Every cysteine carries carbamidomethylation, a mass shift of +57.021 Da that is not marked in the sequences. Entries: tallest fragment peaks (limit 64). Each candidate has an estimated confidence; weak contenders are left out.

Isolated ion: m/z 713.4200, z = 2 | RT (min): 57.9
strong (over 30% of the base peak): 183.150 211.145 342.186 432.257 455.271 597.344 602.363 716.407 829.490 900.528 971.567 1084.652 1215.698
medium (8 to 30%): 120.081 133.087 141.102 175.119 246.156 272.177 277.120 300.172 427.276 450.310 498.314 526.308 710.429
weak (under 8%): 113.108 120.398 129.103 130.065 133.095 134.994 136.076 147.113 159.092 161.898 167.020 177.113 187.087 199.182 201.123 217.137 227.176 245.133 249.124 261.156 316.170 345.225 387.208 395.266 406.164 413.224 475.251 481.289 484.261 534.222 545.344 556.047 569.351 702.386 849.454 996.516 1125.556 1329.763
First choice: PLMLAALNGLSVAR
How sure: high
Next best: nothing close
Molecular formula: C63H112N18O17S
Neutral mass: 1424.825 Da
Order taken from the database: P1-L2
Ions assigned: y1+ (175.12); y2+ (246.16); y3+ (345.23); y4+ (432.26); y5+ (545.34); y6+ (602.36); y7+ (716.41); y8+ (829.49); y9+ (900.53); y10+ (971.57); y11+ (1084.65); y12+ (1215.70); b2+ (211.15); b3+ (342.19); b4+ (455.27); b5+ (526.31); b6+ (597.34); b7+ (710.43); a2+ (183.15); a4+ (427.28); a5+ (498.31); a6+ (569.35); int LS (201.12); int LM-CO (217.14); int LM (245.13); int MLA (316.17); int MLAA (387.21)

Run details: Organism: Homo sapiens. Digest: trypsin. The fragments were produced by HCD.